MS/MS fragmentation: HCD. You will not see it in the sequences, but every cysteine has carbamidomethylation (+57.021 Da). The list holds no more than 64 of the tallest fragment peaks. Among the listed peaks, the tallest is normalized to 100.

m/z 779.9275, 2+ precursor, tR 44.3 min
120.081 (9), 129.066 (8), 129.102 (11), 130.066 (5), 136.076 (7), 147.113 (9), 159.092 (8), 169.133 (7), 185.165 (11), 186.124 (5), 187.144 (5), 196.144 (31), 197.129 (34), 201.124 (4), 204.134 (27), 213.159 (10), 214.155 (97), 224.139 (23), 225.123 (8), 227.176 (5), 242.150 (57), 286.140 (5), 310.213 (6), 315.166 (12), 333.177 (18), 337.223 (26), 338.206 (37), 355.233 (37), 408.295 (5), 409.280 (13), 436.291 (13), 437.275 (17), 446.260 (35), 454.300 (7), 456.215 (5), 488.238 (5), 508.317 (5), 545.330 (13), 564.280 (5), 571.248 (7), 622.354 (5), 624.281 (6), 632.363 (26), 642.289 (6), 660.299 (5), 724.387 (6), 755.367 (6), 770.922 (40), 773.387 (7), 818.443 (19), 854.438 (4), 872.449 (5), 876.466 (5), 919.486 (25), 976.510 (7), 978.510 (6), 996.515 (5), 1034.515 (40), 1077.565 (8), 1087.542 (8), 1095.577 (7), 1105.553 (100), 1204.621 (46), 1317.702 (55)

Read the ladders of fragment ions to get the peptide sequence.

The precursor at m/z 779.9275 with charge 2+ has a neutral mass of 1557.840 Da.

The y series is read from the C-terminus and starts from water plus a proton (19.018):
y1 147.113: +128.095 = K
y2 204.134: +57.021 = G
y3 333.177: +129.043 = E
y4 446.260: +113.083 = L/I
y5 545.330: +99.070 = V
y6 632.363: +87.033 = S
y7 818.443: +186.080 = W
y8 919.486: +101.043 = T
y9 1034.515: +115.029 = D
y10 1105.553: +71.038 = A
y11 1204.621: +99.068 = V
y12 1317.702: +113.081 = L/I
Gap from the last y ion to MH+: 241.15 = a gap that fits L/I + Q (order open)

Stepping through the b ions from the N-terminus, beginning from a proton (1.007):
b2 242.150: +241.143 = a gap that fits L/I + Q (order open)
b3 355.233: +113.083 = L/I
b4 454.300: +99.067 = V

Partial sequence: {241.143}LVADTWSVLEGK. Any L could be I.

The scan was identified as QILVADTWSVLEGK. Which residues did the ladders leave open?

QI accounts for the 241.143 gap (calc. 241.143).
Calculated mass 1557.840 Da; observed 1557.840 Da.

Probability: 0.99
Peak assignments:
1105.553	y10
214.155	a2
242.150	b2
1317.702	y12
1204.621	y11
770.922	p-18^2
1034.515	y9
355.233	b3
338.206	b3-17
446.260	y4
204.134	y2
632.363	y6
337.223	b3-18
919.486	y8
224.139	b2-18
818.443	y7
333.177	y3
437.275	b4-17
545.330	y5
436.291	b4-18
315.166	y3-18
185.165	internal-LV-28
129.102	y1-18
213.159	internal-LV
147.113	y1
225.123	b2-17
159.092	Imm-W
1087.542	y10-18
1095.577	b10-18
454.300	b4
724.387	b7-17
286.140	internal-VAD
508.317	b5-17
622.354	b6-18
227.176	internal-IL
996.515	b9-18
186.124	y2-18